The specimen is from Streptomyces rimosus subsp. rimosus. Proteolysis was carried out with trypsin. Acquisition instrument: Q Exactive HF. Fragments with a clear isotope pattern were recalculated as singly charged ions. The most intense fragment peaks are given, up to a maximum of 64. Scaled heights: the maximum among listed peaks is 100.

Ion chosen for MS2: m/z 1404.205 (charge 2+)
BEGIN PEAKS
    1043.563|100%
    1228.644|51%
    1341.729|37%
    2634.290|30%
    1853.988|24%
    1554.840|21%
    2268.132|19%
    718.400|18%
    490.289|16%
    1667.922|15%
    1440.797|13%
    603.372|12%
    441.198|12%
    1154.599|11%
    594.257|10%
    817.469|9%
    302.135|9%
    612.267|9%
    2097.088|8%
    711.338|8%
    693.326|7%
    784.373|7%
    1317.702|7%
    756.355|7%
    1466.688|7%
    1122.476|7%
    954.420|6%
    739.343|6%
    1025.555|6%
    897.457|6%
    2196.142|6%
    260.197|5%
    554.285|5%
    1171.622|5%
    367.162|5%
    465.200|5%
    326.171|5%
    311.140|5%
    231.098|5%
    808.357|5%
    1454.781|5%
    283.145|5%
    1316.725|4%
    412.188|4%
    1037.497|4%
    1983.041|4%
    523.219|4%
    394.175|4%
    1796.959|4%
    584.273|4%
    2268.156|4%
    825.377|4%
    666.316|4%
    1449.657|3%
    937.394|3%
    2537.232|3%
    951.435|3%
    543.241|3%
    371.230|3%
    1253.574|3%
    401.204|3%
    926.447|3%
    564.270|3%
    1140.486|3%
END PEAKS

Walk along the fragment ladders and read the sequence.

Given a precursor m/z of 1404.205 and a charge of 2+, the neutral mass equals 2806.395 Da.

Start at 19.018 (water plus a proton) and follow the y series from the C-terminus:
y2 260.197: +241.179 = a gap, perhaps K + L/I
y4 490.289: +230.092 = a gap, perhaps E + T, or M + V
y5 603.372: +113.083 = L/I
y6 718.400: +115.028 = D
y7 817.469: +99.069 = V
y9 1043.563: +226.094 = a gap, perhaps E + P
y10 1171.622: +128.059 = Q
y11 1228.644: +57.022 = G
y12 1341.729: +113.085 = L/I
y13 1440.797: +99.068 = V
y14 1554.840: +114.043 = N
y15 1667.922: +113.082 = L/I
y16 1796.959: +129.037 = E
y17 1853.988: +57.029 = G
y18 1983.041: +129.053 = E
y19 2097.088: +114.047 = N
y20 2196.142: +99.054 = V
Interval from the last y ion to the full peptide (MH+): 611.26 = an unassigned stretch

With a proton (1.007) as the starting point, the b ladder from the N-terminus reads:
b2 311.140: +310.133 = a gap, perhaps F + Y
b3 412.188: +101.048 = T
b5 612.267: +200.079 = a gap, perhaps A + E
b6 711.338: +99.071 = V
b7 825.377: +114.039 = N
b8 954.420: +129.043 = E
b(n) 1140.486: +186.066 = a gap, perhaps W, or A + D, or E + G
b(n) 1253.574: +113.088 = L/I
b(n) 1466.688: +213.114 = a gap, perhaps G + R, or N + V

Together the steps give [310.133 Da]T[200.079 Da]VNEGELNVLGQ[226.094 Da]VDL[230.092 Da][241.179 Da], with each open stretch written as its mass. L stands for leucine or isoleucine, which have the same mass.

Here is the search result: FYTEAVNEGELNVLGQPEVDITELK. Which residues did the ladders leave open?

310.133 Da is FY, whose residues add up to 310.132.
200.079 Da is EA, whose residues add up to 200.080.
226.094 Da is PE, whose residues add up to 226.095.
230.092 Da is TE, whose residues add up to 230.090.
241.179 Da is LK, whose residues add up to 241.179.
Its calculated mass is 2806.391 Da, and the precursor gives 2806.395.

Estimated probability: 99%
Annotation: y2 260.20 | y4 490.29 | y5 603.37 | y6 718.40 | y7 817.47 | y9 1043.56 | y10 1171.62 | y11 1228.64 | y12 1341.73 | y13 1440.80 | y14 1554.84 | y15 1667.92 | y16 1796.96 | y17 1853.99 | y18 1983.04 | y19 2097.09 | y20 2196.14 | b2 311.14 | b3 412.19 | b5 612.27 | b6 711.34 | b7 825.38 | b8 954.42 | b10 1140.49 | b11 1253.57 | b13 1466.69 | y3-H2O 371.23 | y9-H2O 1025.56 | y10-NH3 1154.60 | b3-H2O 394.18 | b4-H2O 523.22 | b5-H2O 594.26 | b6-H2O 693.33 | b7-NH3 808.36 | b8-NH3 937.39 | b10-H2O 1122.48 | b13-NH3 1449.66 | a2 283.15 | a5 584.27 | TE internal 231.10 | TEA internal 302.14 | PEV internal 326.17 | TEAV internal 401.20 | PEVD internal 441.20 | YTEA internal 465.20 | PEVDI internal 554.29